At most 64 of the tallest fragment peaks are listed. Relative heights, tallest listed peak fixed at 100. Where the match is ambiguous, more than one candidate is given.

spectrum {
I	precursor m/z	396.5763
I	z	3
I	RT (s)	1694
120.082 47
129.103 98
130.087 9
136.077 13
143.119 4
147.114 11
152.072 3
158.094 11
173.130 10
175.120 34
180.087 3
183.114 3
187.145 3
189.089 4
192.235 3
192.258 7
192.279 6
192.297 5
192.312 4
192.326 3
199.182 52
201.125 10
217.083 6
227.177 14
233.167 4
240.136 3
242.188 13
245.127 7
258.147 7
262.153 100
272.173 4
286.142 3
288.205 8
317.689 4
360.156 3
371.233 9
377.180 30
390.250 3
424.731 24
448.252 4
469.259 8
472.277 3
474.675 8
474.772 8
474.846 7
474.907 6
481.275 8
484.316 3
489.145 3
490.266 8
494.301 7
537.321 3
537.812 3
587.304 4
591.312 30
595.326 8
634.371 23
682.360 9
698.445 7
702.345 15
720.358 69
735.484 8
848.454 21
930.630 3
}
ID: LLLKETIDSR (0.99)
Modifications: none
Chemical formula: C52H94N14O17
Theoretical neutral mass: 1186.6921 Da
Explained intensity: 55%
Source protein: Protein SLX4IP (SLX4IP, Q5VYV7)
Position in protein: 43-52
Neutral mass: 1186.707 Da
Specificity: one end was not made by the enzyme
Order not fixed by the main ion series: none
Fragment matches:
- 262.153: y2
- 720.358: y6
- 199.182: a2
- 175.120: y1
- 377.180: y3
- 591.312: y5
- 424.731: y7^2
- 848.454: y7
- 702.345: y6-H2O
- 227.177: b2
- 242.188: int(LK)
- 158.094: y1-NH3
- 371.233: int(LKE)
- 481.275: y8^2
- 490.266: y4
- 698.445: b6
- 245.127: y2-NH3
- 258.147: int(KE)
- 360.156: y3-NH3
- 484.316: int(LLKE)
- 472.277: int(LKET)
- 537.812: y9^2
- 240.136: int(KE-H2O)
- 180.087: y3-H2O^2

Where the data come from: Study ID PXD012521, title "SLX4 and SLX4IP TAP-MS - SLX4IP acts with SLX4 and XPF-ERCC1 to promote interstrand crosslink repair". The material is from Homo sapiens. The proteins had been digested by trypsin. The peptide ions were fragmented by HCD; the mass spectrometer was Q Exactive.